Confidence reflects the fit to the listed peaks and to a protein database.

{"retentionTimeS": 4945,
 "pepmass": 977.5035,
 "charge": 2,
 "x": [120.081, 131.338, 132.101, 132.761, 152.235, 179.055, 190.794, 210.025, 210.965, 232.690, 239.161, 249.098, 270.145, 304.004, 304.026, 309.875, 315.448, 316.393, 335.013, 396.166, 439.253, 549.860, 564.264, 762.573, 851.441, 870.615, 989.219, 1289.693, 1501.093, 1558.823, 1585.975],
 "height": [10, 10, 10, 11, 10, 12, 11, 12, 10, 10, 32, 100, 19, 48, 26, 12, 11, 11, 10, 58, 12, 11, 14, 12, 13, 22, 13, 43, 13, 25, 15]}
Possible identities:
- Q(-17.03)HFPATPLLDYALEVEK: 40%
- something else: 60%
Measured neutral mass: 1952.992 Da
Explained peaks: b2 249.098; b3 396.166; y11 1289.693; y14 1558.823; internal PAT 270.145; b5 564.264; y7 851.441; internal PLLD 439.253; F immonium 120.081

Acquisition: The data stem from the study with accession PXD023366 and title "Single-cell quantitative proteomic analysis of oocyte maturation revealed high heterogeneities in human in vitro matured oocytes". In terms of species, the sample is from Homo sapiens. Sample details: material: oocyte (single cell); time: metaphase II; treatment: in vitro maturation. Proteins were cut into peptides with trypsin. Instrument = Q Exactive HF; fragmentation = HCD.